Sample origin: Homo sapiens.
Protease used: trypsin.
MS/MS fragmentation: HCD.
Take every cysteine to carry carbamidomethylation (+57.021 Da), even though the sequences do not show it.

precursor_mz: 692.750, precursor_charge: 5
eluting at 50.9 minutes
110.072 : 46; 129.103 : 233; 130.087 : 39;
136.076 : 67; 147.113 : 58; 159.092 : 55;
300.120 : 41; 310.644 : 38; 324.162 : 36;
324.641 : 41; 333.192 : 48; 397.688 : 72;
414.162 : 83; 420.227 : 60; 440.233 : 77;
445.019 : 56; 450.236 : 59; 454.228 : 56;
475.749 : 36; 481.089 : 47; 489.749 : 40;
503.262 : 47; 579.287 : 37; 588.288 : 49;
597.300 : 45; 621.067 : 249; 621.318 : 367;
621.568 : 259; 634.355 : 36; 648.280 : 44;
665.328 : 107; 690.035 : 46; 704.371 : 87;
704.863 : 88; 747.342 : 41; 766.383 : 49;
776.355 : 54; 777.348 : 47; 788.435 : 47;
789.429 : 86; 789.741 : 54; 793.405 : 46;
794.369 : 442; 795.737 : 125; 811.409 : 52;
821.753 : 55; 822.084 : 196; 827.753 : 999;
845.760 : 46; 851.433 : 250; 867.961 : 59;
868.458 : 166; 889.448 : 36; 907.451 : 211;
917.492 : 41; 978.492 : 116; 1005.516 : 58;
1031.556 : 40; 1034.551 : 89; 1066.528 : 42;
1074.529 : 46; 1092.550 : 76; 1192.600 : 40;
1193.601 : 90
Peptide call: KTGYSQELAPSDNPHVLVDTLTSHSFTLSWK at M+1 (highly likely)
Mods: none
Formula: C155H236N40O50
Theoretical neutral mass: 3457.7154 Da
Intensity explained: 67%
Bond coverage: 19 of 30
From protein: Oncostatin-M-specific receptor subunit beta (OSMR, Q99650)
Residues: 616-646
Species: Homo sapiens
Labelled peaks: immonium H = 110.072, y1-H2O = 129.103, y1-NH3 = 130.087, immonium Y = 136.076, y1 = 147.113, immonium W = 159.092, internal PSD = 300.120, b6-H2O++ = 324.162, y2 = 333.192, b7++ = 397.688, internal PSDN = 414.162, y3 = 420.227, b4 = 450.236, b8++ = 454.228, b9++ = 489.749, y8++ = 503.262, y10++ = 597.300, y5 = 634.355, b6 = 665.328, y18+++ = 690.035, y12++ = 704.371, b7-H2O = 776.355, b7-NH3 = 777.348, b22+++ = 789.741, b7 = 794.369, y14++ = 811.409, y22+++ = 827.753, y23+++ = 851.433, y15++ = 867.961, y7 = 868.458, b8-H2O = 889.448, b8 = 907.451, y16++ = 917.492, b9 = 978.492, y8 = 1005.516, y18++ = 1034.551, y9-H2O = 1074.529, y9 = 1092.550, y21++ = 1192.600, y10 = 1193.601